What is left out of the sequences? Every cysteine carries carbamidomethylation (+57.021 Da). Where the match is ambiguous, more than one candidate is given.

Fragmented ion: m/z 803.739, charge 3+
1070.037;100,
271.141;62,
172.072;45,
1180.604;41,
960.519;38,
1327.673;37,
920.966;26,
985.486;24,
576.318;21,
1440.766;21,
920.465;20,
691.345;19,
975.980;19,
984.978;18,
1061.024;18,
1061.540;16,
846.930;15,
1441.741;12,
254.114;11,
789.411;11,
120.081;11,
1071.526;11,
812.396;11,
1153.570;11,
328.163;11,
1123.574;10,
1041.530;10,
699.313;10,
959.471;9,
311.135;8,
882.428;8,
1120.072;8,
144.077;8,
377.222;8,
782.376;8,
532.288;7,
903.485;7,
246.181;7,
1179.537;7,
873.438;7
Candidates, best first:
- NGVGLEFN(deam)HLFGYGVLDAGAMVK (98%)
PTMs: deamidation on N8
Chemical formula: C110H165N27O32S
Intensity explained: 84%
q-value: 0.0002
Species: Mus musculus
Measured neutral mass: 2408.195 Da
Ions assigned:
246.18 y2 +VK
377.22 y3 +M
576.32 y6 +AGA
691.35 y7 +D
903.49 y9 +VL
960.52 y10 +G
1123.57 y11 +Y
1180.60 y12 +G
1327.67 y13 +F
1440.77 y14 +L
789.41 y15 2+ +H
846.93 y16 2+ +N(deam)
920.47 y17 2+ +F
984.98 y18 2+ +E
1041.53 y19 2+ +L
1070.04 y20 2+ +G
172.07 b2 +NG
271.14 b3 +V
328.16 b4 +G
975.98 y18-H2O 2+
1061.02 y20-H2O 2+
254.11 b3-NH3
311.14 b4-NH3
144.08 a2
120.08 imm(F)
920.97 y17 2+ isotope
985.49 y18 2+ isotope

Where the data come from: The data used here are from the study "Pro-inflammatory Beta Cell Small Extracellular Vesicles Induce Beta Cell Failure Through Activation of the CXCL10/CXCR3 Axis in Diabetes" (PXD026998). The sample was prepared from Mus musculus. Experimental condition: strain: MIN6; material: small extracellular vesicles from beta cells. Enzyme used for proteolysis: trypsin. Measured on Orbitrap Fusion Lumos (HCD).